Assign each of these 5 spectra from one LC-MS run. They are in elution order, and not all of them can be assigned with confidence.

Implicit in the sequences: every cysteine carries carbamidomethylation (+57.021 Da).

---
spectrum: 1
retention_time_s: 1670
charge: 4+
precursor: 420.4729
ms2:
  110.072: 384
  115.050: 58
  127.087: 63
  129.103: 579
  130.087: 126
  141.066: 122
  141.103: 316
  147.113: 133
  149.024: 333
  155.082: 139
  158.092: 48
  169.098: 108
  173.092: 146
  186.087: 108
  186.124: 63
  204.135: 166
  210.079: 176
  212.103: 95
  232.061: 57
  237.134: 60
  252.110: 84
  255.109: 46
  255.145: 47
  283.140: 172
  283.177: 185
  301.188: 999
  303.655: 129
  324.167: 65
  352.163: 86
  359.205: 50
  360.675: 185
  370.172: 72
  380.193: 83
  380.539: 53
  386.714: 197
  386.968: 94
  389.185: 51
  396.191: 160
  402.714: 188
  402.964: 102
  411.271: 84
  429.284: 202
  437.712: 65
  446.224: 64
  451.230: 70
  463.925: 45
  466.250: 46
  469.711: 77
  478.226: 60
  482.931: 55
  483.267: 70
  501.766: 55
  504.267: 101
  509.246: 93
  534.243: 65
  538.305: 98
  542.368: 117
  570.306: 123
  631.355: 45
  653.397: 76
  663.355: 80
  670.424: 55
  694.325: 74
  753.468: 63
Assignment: APGGASVHNAM(+15.99)QLKPGK [almost certain]
Formula: C71H119N23O22S | Bond coverage: 12 of 16 | Protein match: ADP-ribosylhydrolase ARH1 (ADPRH, P54922)
Ion assignments:
- 110.072: imm(H)
- 115.050: int GG
- 127.087: int PG-CO
- 129.103: y1-H2O
- 130.087: y1-NH3
- 141.103: a2
- 147.113: y1
- 155.082: int PG
- 158.092: int NA-CO
- 169.098: b2
- 186.087: int NA
- 186.124: y2-H2O
- 204.135: y2
- 212.103: int PGG
- 237.134: int VH
- 252.110: int HN
- 255.145: a4
- 283.140: b4
- 283.177: y3-H2O
- 301.188: y3
- 324.167: int SVH
- 370.172: int PGGAS
- 380.539: y10(3+)
- 389.185: int M(+15.99)QL
- 396.191: b9(2+)
- 402.714: y16(4+)
- 402.964: y16(4+) 13C
- 411.271: y4-H2O
- 429.284: y4
- 466.250: y13(3+)
- 504.267: y15(3+)
- 538.305: y10-CH4SO(2+)
- 542.368: y5
- 570.306: y10(2+)
- 631.355: y12-CH4SO(2+)
- 653.397: y6-NH3
- 663.355: y12(2+)
- 670.424: y6
- 753.468: y7-CH4SO

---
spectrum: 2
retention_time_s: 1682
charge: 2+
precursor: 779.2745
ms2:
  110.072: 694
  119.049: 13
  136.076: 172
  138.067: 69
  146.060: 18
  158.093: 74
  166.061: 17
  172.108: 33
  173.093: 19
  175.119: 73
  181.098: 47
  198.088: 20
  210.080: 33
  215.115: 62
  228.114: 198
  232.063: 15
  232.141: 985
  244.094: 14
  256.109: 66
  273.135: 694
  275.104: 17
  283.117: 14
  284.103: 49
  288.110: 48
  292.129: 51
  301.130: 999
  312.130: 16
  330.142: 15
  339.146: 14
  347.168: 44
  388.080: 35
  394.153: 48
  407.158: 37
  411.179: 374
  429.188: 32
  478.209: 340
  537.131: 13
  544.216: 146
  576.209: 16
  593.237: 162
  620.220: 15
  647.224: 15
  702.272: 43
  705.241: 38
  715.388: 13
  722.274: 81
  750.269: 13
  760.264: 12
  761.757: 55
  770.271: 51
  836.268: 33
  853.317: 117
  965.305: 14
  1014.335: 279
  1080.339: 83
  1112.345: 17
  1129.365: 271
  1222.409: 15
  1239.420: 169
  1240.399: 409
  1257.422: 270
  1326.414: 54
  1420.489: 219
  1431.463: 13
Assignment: HYQ(+0.98)DCMEDMDGR [almost certain]
Formula: C60H88N18O25S3 | Bond coverage: 9 of 11 | Protein match: ADP-ribosylhydrolase ARH1 (ADPRH, P54922)
Ion assignments:
- 110.072: imm(H)
- 136.076: imm(Y)
- 158.093: y1-NH3
- 175.119: y1
- 215.115: y2-NH3
- 232.141: y2
- 273.135: a2
- 283.117: b2-H2O
- 301.130: b2
- 330.142: y3-NH3
- 347.168: y3
- 478.209: y4
- 576.209: y5-NH3
- 593.237: y5
- 620.220: y10-H2O(2+)
- 705.241: b5
- 722.274: y6
- 770.271: precursor-H2O(2+)
- 836.268: b6
- 853.317: y7
- 965.305: b7
- 1080.339: b8
- 1239.420: y10-H2O
- 1240.399: y10-NH3
- 1257.422: y10
- 1326.414: b10
- 1420.489: y11

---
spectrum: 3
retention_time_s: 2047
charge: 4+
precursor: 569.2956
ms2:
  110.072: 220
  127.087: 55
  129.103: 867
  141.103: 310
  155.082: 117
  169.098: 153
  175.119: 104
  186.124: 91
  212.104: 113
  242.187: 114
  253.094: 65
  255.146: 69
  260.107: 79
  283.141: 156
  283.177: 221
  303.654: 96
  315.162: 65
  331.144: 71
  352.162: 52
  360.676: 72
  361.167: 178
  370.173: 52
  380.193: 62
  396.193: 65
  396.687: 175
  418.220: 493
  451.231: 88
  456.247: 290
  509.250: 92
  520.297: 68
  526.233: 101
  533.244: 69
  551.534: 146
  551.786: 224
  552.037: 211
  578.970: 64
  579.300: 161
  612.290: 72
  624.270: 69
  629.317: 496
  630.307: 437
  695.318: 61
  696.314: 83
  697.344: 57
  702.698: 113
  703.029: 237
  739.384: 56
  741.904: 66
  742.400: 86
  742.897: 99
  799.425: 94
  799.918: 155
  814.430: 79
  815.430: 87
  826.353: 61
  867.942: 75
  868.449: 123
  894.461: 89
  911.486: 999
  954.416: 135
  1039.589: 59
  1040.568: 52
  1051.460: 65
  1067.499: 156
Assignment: APGGASVHN(+0.98)AMQLKPGKPNGWR [more likely than not]; else APGGASVHNAMQ(+0.98)LKPGKPNGWR [less likely]
Same sequence; the site is what is uncertain.
Protein match: ADP-ribosylhydrolase ARH1 (ADPRH, P54922)
Ion assignments under the best match:
- 110.072: imm(H)
- 127.087: int PG-CO
- 141.103: a2
- 155.082: int PG
- 169.098: b2
- 175.119: y1
- 186.124: int GK
- 212.104: int PN
- 242.187: int LK
- 253.094: int HN(+0.98)
- 255.146: a4
- 260.107: int MQ
- 283.141: b4
- 283.177: int KPG
- 315.162: y5(2+)
- 331.144: int AMQ
- 352.162: int VHN(+0.98)
- 370.173: int PGGAS
- 396.687: b9(2+)
- 418.220: y3
- 456.247: y8(2+)
- 520.297: y9(2+)
- 551.534: y21(4+)
- 551.786: y21(4+) 13C
- 552.037: y21(4+) 13C2
- 578.970: y15(3+)
- 612.290: y5-NH3
- 629.317: y5
- 702.698: y20(3+)
- 703.029: y20(3+) 13C
- 741.904: y13(2+)
- 742.400: y13(2+) 13C
- 742.897: y13(2+) 13C2
- 799.425: y14(2+)
- 814.430: y7
- 867.942: y15(2+)
- 868.449: y15(2+) 13C
- 894.461: y8-NH3
- 911.486: y8
- 1039.589: y9

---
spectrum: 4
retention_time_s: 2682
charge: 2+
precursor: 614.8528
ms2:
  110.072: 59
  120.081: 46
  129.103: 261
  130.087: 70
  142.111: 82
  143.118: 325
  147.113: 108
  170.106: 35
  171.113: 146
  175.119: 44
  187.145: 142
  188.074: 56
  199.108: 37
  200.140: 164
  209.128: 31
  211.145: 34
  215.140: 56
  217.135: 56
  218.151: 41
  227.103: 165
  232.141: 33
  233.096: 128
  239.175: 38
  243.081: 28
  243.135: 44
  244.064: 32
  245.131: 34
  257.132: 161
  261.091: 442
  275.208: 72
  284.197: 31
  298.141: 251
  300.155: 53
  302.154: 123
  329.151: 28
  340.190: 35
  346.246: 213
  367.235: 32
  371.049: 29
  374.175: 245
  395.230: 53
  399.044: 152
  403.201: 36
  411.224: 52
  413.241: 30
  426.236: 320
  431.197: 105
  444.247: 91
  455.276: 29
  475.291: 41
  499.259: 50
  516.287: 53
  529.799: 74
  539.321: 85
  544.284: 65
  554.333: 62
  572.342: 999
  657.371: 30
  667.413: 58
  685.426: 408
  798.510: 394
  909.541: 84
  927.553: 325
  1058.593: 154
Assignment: GLMELLPEAKK [almost certain]
Formula: C55H97N13O16S | Bond coverage: 9 of 10 | Protein match: ADP-ribosylhydrolase ARH1 (ADPRH, P54922)
Ion assignments:
- 129.103: y1-H2O
- 130.087: y1-NH3
- 143.118: a2
- 147.113: y1
- 171.113: b2
- 199.108: int PE-CO
- 200.140: int AK
- 211.145: int LP
- 215.140: int EL-CO
- 217.135: int LM-CO
- 227.103: int PE
- 233.096: int ME-CO
- 243.081: int ME-H2O
- 243.135: int EL
- 245.131: int LM
- 261.091: int ME
- 275.208: y2
- 298.141: int PEA
- 302.154: b3
- 340.190: int LPE
- 346.246: y3
- 374.175: int LME
- 403.201: a4
- 411.224: int LPEA
- 426.236: int PEAK
- 431.197: b4
- 455.276: y8-H2O(2+)
- 475.291: y4
- 516.287: a5
- 529.799: y9(2+)
- 544.284: b5
- 554.333: y5-H2O
- 572.342: y5
- 657.371: b6
- 667.413: y6-H2O
- 685.426: y6
- 798.510: y7
- 909.541: y8-H2O
- 927.553: y8
- 1058.593: y9

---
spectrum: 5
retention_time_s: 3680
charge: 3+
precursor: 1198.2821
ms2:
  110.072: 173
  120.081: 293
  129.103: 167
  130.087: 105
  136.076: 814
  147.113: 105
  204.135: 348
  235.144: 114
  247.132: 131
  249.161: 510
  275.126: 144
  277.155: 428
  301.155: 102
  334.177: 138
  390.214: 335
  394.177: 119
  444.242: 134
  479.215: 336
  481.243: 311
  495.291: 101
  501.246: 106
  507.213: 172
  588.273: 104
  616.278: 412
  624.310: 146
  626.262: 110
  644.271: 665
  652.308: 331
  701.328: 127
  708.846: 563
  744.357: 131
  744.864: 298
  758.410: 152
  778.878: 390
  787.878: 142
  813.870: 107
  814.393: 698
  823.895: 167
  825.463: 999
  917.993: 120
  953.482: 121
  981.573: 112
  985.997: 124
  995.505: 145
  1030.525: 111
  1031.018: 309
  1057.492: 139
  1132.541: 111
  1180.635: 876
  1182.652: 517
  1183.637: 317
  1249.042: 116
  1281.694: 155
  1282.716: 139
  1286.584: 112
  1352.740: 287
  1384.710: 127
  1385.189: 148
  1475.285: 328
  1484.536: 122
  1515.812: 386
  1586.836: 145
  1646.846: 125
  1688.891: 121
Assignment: MTHHHPTGYLGALASALFTAYAVNSRPPLQWGK [almost certain]
Formula: C165H246N46O43S | Bond coverage: 19 of 32 | Protein match: ADP-ribosylhydrolase ARH1 (ADPRH, P54922)
Ion assignments:
- 110.072: imm(H)
- 120.081: imm(F)
- 129.103: y1-H2O
- 130.087: y1-NH3
- 136.076: imm(Y)
- 147.113: y1
- 204.135: y2
- 247.132: int HH-CO
- 249.161: int YL-CO
- 275.126: int HH
- 277.155: int YL
- 334.177: int GYL
- 390.214: y3
- 501.246: y4-NH3
- 507.213: b4
- 588.273: b10(2+)
- 616.278: a5
- 626.262: b5-H2O
- 644.271: b5
- 652.308: b12(2+)
- 708.846: b13(2+)
- 744.357: b14(2+)
- 758.410: y13(2+)
- 778.878: b15-H2O(2+)
- 787.878: b15(2+)
- 814.393: b16-H2O(2+)
- 825.463: y7
- 917.993: y16(2+)
- 953.482: b18(2+)
- 981.573: y8
- 1030.525: b20-H2O(2+)
- 1182.652: y10
- 1281.694: y11
- 1352.740: y12
- 1384.710: b26(2+)
- 1475.285: y28(2+)
- 1515.812: y13
- 1586.836: y14

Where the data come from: Sample organism: Homo sapiens. Proteins were proteolysed with trypsin. Fragmentation type: HCD.